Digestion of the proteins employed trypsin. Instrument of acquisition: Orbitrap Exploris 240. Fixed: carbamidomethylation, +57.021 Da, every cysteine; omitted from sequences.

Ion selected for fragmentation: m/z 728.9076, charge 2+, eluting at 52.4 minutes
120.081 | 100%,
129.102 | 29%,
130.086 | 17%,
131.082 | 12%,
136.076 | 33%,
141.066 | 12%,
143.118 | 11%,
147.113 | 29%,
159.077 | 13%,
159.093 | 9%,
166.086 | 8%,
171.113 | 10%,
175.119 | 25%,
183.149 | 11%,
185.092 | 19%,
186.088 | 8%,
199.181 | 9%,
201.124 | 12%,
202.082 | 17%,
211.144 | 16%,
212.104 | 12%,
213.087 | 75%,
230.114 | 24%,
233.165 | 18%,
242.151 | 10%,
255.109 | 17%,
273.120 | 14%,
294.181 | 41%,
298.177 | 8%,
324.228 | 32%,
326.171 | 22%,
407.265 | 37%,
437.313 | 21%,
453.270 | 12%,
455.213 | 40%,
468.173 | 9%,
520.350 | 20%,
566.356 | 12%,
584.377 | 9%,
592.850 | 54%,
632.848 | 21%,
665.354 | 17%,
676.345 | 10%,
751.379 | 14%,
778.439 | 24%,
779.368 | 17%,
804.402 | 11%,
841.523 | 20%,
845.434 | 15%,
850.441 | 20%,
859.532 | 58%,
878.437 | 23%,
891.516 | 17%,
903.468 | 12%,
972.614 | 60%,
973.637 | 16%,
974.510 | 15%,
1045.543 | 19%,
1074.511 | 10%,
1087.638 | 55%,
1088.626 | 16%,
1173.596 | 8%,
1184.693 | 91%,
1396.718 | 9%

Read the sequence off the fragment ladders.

Precursor at m/z 728.9076 and 2+, hence neutral mass 1455.801 Da.

y ladder, read from the C-terminal end, beginning with water plus a proton (19.018):
y1 147.113: +128.095 = K
y2 294.181: +147.068 = F
y3 407.265: +113.084 = L/I
y4 520.350: +113.085 = L/I
y(n) 859.532: +339.182 = unidentified residues
y(n) 972.614: +113.082 = L/I
y(n) 1087.638: +115.024 = D
y(n) 1184.693: +97.055 = P
From the end of the y ladder to the whole peptide (MH+): 272.11 = unidentified residues

b series read N-terminus first; origin at a proton (1.007):
b2 159.077: +158.070 = a gap that could be A + S, or G + T
b3 273.120: +114.043 = N

Result: <gap 158.070>NPDL<gap 339.182>LLFK, incomplete where a mass is shown. Each L may be isoleucine.

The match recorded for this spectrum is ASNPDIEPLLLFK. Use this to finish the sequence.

158.070: AS, 158.069 by calculation
339.182: EPL, 339.179 by calculation
The peptide's calculated mass is 1455.797 Da.

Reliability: 99%
Assignments: immonium F = 120.08 | y10 = 1184.69 | int(PD) = 213.09 | y8 = 972.61 | y7 = 859.53 | y9 = 1087.64 | y10^2 = 592.85 | y2 = 294.18 | int(PDIE) = 455.21 | y3 = 407.27 | int(PLL) = 324.23 | y1 = 147.11 | y1-H2O = 129.10 | int(PDI) = 326.17 | int(PLLL) = 437.31 | y4 = 520.35 | y7-H2O = 841.52 | int(PD-CO) = 185.09 | int(SN) = 202.08 | int(PDIEPL) = 665.35 | y1-NH3 = 130.09 | b3-H2O = 255.11 | int(PL) = 211.14 | b3 = 273.12 | b2 = 159.08 | b2-H2O = 141.07 | int(IEPL) = 453.27 | a2 = 131.08 | int(NP) = 212.10 | int(PL-CO) = 183.15 | b5-NH3 = 468.17 | int(PLLLF) = 584.38